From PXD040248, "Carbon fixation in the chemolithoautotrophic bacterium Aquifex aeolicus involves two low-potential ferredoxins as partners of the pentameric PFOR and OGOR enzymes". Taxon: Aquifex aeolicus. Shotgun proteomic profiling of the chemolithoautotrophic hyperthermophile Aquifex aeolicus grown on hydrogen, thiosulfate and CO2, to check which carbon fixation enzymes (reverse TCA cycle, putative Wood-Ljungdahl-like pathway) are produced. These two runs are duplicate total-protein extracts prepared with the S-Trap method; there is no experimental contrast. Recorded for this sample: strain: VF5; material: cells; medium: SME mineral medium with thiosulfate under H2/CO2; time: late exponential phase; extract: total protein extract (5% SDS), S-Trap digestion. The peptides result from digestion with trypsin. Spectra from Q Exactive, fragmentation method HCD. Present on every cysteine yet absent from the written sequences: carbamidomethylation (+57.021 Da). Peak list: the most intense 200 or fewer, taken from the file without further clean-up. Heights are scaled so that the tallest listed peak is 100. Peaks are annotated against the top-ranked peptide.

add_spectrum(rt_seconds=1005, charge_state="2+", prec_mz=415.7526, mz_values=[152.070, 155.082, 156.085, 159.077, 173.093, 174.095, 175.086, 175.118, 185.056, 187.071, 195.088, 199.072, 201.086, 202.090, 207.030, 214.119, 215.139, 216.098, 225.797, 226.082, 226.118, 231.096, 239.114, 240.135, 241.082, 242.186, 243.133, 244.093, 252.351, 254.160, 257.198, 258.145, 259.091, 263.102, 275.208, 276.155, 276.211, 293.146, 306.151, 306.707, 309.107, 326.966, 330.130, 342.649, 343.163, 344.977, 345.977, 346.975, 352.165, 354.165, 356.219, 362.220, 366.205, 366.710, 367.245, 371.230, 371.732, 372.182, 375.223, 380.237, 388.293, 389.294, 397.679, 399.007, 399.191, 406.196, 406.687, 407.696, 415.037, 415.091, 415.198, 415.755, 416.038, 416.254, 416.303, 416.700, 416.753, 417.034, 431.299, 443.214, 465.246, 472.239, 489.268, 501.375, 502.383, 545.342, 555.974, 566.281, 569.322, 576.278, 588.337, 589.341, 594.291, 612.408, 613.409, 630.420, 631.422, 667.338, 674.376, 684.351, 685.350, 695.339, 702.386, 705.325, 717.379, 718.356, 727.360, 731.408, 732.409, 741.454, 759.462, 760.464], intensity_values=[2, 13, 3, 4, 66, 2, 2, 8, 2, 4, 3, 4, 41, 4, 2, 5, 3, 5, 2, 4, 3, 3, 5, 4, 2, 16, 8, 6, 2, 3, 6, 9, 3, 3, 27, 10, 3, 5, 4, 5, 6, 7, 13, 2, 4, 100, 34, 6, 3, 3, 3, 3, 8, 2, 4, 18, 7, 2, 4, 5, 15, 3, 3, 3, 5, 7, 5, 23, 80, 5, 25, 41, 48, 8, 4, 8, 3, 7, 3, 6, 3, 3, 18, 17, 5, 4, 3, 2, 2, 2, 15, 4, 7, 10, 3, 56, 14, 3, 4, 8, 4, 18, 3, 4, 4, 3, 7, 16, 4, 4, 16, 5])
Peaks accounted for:
275.208	y2
388.293	y3
501.375	y4
630.420	y5
759.462	y6
380.237	y6^2+
201.086	b2
330.130	b3
443.214	b4
257.198	y2-H2O
612.408	y5-H2O
306.707	y5-H2O^2+
741.454	y6-H2O
371.230	y6-H2O^2+
173.093	a2
415.755	prec^2+
356.219	int(ELI)
174.095	a2 M+1
202.090	b2 M+1
276.211	y2 M+1
371.732	y6-H2O^2+ M+1
389.294	y3 M+1
416.254	prec^2+ M+1
416.753	prec^2+ M+2
502.383	y4 M+1
613.409	y5-H2O M+1
631.422	y5 M+1
760.464	y6 M+1
Possible sequences: {"AEELIKK": "30%", "AEELLKK": "30%", "AEEIIKK": "30%"}
I/L variants: identical fragment masses.
Observed mass: 829.491 Da
Likely interfering peptide: NEVNVEK (2+, m/z 416.21): b2 244.093, y2 276.155, b3 343.163, y3 375.223, y4 489.268, y5 588.337, y6 717.379